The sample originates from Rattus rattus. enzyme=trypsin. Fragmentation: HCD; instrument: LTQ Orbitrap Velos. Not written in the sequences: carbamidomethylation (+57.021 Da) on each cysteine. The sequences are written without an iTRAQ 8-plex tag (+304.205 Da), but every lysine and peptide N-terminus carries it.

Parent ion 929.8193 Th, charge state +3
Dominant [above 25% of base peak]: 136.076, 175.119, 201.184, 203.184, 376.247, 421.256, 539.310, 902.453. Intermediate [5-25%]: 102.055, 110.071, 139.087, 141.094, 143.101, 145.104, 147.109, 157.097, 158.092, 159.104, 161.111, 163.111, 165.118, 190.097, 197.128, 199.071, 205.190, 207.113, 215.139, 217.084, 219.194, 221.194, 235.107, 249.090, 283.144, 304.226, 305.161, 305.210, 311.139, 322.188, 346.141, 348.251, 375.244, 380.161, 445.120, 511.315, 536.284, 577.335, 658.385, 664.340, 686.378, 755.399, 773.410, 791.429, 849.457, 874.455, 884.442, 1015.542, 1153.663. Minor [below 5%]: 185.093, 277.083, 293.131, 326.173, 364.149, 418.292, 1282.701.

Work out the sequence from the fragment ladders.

Precursor neutral mass is 2786.436 Da (m/z 929.8193, charge state 3+).

y series, reading in from the C-terminus, initial value water plus a proton (19.018):
y1 175.119: +156.101 = R
y2 322.188: +147.069 = F
y3 421.256: +99.068 = V
y4 536.284: +115.028 = D
y5 664.340: +128.056 = Q
y7 1153.663: +489.323 = possibly G + K(+304.21)
y8 1282.701: +129.038 = E
Difference between MH+ and the last y ion: 1504.74 = an open gap

For the b series, read from the N-terminus and start from a proton (1.007):
b1 376.247: +375.240 = A with the terminal +304.21
b2 539.310: +163.063 = Y
b3 686.378: +147.068 = F
b4 773.410: +87.032 = S
b5 902.453: +129.043 = E
b6 1015.542: +113.089 = L/I

Given the precursor mass, the b ion at 1015.542 and the y ion at 1282.701 break bonds that are 490.21 apart: an open gap

What the steps support is AYFSEL(490.21 Da)E(489.323 Da)QDVFR; they leave the rest open. Read L as L or I.

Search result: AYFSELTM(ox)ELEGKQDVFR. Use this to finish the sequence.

TM(ox)EL weighs 490.210, for the gap of 490.21.
GK(itraq8) weighs 489.322, for the gap of 489.323.
The whole peptide comes to 2786.441 Da, against 2786.436 measured.

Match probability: 0.99
Identified fragments: 175.119 is y1, 322.188 is y2, 421.256 is y3, 536.284 is y4, 664.340 is y5, 1153.663 is y7, 577.335 is y7 2+, 1282.701 is y8, 376.247 is b1, 539.310 is b2, 686.378 is b3, 773.410 is b4, 902.453 is b5, 1015.542 is b6, 158.092 is y1-NH3, 305.161 is y2-NH3, 755.399 is b4-H2O, 884.442 is b5-H2O, 348.251 is a1, 511.315 is a2, 658.385 is a3, 874.455 is a5, 197.128 is internal LT-H2O, 199.071 is internal SE-H2O, 207.113 is internal FS-CO, 215.139 is internal LT, 217.084 is internal SE, 235.107 is internal FS, 249.090 is internal TM(ox), 277.083 is internal M(ox)E, 283.144 is internal YF-CO, 311.139 is internal YF, 346.141 is internal FSE-H2O, 364.149 is internal FSE, 102.055 is immonium E, 136.076 is immonium Y, 305.210 is whole tag